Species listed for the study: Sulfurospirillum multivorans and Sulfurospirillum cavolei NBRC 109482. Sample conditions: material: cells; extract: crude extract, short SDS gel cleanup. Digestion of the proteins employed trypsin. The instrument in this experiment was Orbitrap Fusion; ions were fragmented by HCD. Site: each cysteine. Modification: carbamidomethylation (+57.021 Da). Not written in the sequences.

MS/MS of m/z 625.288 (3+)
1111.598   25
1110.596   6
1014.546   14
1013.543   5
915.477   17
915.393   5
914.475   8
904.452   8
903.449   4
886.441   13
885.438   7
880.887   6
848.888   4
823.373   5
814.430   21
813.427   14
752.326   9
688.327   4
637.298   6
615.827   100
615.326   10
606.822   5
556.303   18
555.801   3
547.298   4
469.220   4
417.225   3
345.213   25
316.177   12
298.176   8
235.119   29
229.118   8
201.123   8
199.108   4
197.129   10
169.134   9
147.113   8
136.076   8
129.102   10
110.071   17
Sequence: IDTDGKTDLYDGM[Oxidation]TGQK
ID confidence: good, 90%
Modifications: oxidation on M13 | Elemental formula: C77H124N20O32S | Cleavages seen: 6 of 16 | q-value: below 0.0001 | Precursor neutral mass: 1872.842 Da | Order taken from the database: T3-L9, G12-Q16
Peak assignments: 129.102 [y1-H2O], 136.076 [imm Y], 147.113 [y1], 201.123 [a2], 229.118 [b2], 637.298 [y6], 688.327 [y7-CH4SO], 752.326 [y7], 823.373 [y15^2+], 848.888 [y16-CH4SO^2+], 880.887 [y16^2+], 915.393 [y8]
Apparently also in the isolation window: HPVTPWGQPTK (2+, m/z 624.33): 235.119 [b2], 345.213 [y3], 813.427 [y7], 903.449 [b8], 914.475 [y8], 1013.543 [y9], 1110.596 [y10]